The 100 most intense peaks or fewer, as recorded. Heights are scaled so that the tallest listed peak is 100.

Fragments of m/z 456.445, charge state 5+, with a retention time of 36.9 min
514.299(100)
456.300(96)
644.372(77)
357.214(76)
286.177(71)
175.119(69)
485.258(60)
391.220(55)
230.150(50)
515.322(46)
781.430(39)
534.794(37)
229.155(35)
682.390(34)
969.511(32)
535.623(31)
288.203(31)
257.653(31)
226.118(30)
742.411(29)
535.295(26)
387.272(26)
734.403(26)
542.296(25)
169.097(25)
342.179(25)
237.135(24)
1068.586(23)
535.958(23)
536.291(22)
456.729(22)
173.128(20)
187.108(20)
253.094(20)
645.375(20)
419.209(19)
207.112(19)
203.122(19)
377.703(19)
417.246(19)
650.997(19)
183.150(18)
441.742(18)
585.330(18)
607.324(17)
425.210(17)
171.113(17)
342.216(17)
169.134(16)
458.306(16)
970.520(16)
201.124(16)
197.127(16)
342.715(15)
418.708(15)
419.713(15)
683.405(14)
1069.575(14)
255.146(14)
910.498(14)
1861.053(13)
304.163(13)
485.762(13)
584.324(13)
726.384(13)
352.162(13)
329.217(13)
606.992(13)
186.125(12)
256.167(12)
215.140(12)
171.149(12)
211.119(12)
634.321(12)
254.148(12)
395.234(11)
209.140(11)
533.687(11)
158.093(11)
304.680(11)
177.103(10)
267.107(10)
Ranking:
#1 TKVMDVHDGKVVSTHEQVLR (confidence 0.99)
Formula: C97H164N30O31S | Calculated mass: 2277.1899 Da | Matched intensity: 44% | Bonds covered: 16 of 19 | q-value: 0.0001 | Protein match: Keratin, type I cytoskeletal 14 (KRT14, P02533) | Position in protein: 450-469 | Residues the ladder does not order: D5-V6, D8-K10
Fragment assignments:
- 158.093: y1-NH3
- 175.119: y1
- 230.150: b2
- 286.177: int(VVS)
- 288.203: y2
- 329.217: b3
- 352.162: int(DVH)
- 387.272: y3
- 391.220: y6 2+
- 441.742: y7 2+
- 485.258: y8 2+
- 485.762: y8 2+ isotope
- 515.322: y4
- 534.794: y9 2+
- 535.295: y9 2+ isotope
- 535.623: y14 3+
- 535.958: y14 3+ isotope
- 536.291: y14 3+ 2nd isotope
- 584.324: y10 2+
- 606.992: y16 3+
- 607.324: y16 3+ isotope
- 644.372: y5
- 645.375: y5 isotope
- 726.384: y19 3+
- 734.403: y13 2+
- 781.430: y6
- 969.511: y8
- 970.520: y8 isotope
- 1068.586: y9

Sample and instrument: Cleavage enzyme: trypsin. Spectra from Q Exactive, fragmentation method HCD.